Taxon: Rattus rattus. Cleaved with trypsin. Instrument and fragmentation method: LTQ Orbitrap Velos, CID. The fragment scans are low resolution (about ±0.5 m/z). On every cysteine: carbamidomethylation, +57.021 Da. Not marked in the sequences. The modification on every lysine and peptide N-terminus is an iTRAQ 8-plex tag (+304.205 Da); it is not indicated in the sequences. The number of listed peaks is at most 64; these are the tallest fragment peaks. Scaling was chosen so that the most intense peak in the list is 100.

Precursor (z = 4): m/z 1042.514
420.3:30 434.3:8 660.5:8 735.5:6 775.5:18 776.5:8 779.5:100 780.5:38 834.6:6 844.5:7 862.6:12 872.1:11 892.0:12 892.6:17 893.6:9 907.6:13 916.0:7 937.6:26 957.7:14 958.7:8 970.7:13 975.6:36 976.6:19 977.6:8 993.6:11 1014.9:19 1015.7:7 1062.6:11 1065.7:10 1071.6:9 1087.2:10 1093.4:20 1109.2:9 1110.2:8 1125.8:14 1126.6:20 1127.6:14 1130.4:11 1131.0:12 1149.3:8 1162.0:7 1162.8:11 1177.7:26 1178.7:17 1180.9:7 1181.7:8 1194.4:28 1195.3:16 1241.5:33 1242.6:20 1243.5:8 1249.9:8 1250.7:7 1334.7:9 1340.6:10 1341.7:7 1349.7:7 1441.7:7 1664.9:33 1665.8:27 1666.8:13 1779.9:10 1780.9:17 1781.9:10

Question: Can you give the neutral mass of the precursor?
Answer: 4166.027 Da, the result of (m/z minus 1.00728) times 4.

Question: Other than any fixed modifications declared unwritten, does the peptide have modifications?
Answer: Modified: yes (oxidation on M8 and oxidation on M26).

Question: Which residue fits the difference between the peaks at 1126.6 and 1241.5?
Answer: Here the gap is 114.9, a match for aspartate (D) with its residue mass of 115.0.

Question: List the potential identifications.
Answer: ELLDSLPM(+15.99)DAYTHGCILHPELTVDSM(+15.99)IPAYATTR, probability 99%

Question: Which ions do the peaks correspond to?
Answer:
| m/z | ion |
|---|---|
| 434.3 | b1+ |
| 660.5 | b3+ |
| 775.5 | b4+ |
| 776.5 | b4+ M+1 |
| 779.5 | y7+ |
| 780.5 | y7+ M+1 |
| 834.6 | a5+ |
| 844.5 | b5-H2O+ |
| 862.6 | b5+ |
| 872.1 | b20+++ |
| 892.6 | y8+ |
| 893.6 | y8+ M+1 |
| 957.7 | b6-H2O+ |
| 958.7 | b6-H2O+ M+1 |
| 975.6 | b6+ |
| 976.6 | b6+ M+1 |
| 1014.9 | b24+++ |
| 1125.8 | b17++ |
| 1126.6 | y10+ |
| 1127.6 | y10+ M+1 |
| 1130.4 | b27+++ |
| 1162.8 | b28+++ |
| 1194.4 | b18++ |
| 1241.5 | y11+ |
| 1249.9 | y22++ |
| 1334.7 | b9+ |
| 1441.7 | y13+ |
| 1780.9 | y16+ |
| 1781.9 | y16+ M+1 |

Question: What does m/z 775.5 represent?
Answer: Ion: b4+. m/z: 775.5. Corresponds to the first 4 residues (ELLD), charge 1+.